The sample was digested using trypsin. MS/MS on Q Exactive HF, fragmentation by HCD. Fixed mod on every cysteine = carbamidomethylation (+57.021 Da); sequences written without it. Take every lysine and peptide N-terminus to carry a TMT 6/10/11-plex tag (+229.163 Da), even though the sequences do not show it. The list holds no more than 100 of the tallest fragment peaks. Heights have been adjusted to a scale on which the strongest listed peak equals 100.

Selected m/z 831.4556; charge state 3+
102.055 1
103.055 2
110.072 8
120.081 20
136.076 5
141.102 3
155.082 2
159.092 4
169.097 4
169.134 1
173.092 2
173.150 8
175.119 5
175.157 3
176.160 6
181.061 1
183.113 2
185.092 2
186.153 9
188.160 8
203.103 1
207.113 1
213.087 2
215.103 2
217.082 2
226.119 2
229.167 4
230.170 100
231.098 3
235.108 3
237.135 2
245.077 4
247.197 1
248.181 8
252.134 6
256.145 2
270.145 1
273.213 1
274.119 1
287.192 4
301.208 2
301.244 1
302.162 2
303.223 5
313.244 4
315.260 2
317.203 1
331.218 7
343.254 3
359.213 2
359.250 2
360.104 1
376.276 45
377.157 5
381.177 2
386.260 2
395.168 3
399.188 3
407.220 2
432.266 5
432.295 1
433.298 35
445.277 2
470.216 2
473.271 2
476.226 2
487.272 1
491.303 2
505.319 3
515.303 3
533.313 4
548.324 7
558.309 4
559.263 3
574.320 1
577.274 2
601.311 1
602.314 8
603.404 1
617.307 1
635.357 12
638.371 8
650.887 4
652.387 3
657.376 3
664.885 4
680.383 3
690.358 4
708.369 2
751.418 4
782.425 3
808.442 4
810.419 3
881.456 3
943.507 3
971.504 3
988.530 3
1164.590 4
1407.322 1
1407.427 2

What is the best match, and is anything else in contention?
TTTFAGYKPWAGDFDK
Certainty: almost certain, 99%

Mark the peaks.
120.081: immonium F
136.076: immonium Y
159.092: immonium W
230.170: whole tag
303.223: a1
331.218: b1
359.250: y1-NH3
376.276: y1
432.266: b2
491.303: y2
505.319: a3
515.303: b3-H2O
533.313: b3
638.371: y3
652.387: a4
664.885: b8^2
680.383: b4
751.418: b5
808.442: b6
810.419: y5
881.456: y6
943.507: a7
971.504: b7
1164.590: y8

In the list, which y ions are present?
y1, y2, y3, y5, y6 and y8.

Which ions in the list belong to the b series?
b1, b2, b3, b4, b5, b6, b7 and b8.